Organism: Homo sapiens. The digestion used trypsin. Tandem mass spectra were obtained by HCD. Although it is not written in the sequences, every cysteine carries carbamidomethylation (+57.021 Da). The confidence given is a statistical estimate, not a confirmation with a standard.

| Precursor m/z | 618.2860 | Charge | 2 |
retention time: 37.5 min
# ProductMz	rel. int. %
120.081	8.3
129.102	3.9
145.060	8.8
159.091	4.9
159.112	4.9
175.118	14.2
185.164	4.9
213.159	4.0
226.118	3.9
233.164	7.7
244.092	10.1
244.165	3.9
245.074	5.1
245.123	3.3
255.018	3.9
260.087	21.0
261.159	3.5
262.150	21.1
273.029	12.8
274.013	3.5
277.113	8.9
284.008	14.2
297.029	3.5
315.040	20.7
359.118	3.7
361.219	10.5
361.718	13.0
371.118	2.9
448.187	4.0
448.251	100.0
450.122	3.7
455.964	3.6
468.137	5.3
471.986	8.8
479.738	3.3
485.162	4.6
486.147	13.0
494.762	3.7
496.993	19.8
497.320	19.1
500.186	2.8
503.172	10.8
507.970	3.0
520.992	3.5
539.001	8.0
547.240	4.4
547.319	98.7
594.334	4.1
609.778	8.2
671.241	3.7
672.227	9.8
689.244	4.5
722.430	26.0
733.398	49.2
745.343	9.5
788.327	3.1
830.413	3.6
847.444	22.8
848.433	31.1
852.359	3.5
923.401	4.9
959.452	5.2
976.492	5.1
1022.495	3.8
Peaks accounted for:
145.060  b2
159.091  W immonium
175.118  y1
244.092  int Q(+0.98)N
245.074  int DQ(+0.98)
245.123  y2-NH3
260.087  b3
262.150  y2
359.118  int DQ(+0.98)N
361.219  y3
371.118  b4-H2O
448.251  y4
479.738  y8-H2O++
485.162  b5-H2O
486.147  b5-NH3
503.172  b5
547.319  y5
609.778  parent-NH3++
671.241  b6-H2O
672.227  b6-NH3
733.398  y6
788.327  b7
830.413  y7-NH3
847.444  y7
959.452  y8-NH3
976.492  y8
Best match: SGDQ(+0.98)NWVSVSR
Reliability: highly likely, 85%
Alternatives: SGDQN(+0.98)WVSVSR (less likely, 15%)
Mods: deamidation on Q4
Calculated monoisotopic mass: 1234.5578 Da
Matched intensity: 60%
Protein match: Bromodomain-containing protein 8 (BRD8, Q9H0E9)
Position in protein: 34-44
Precursor neutral mass: 1234.557 Da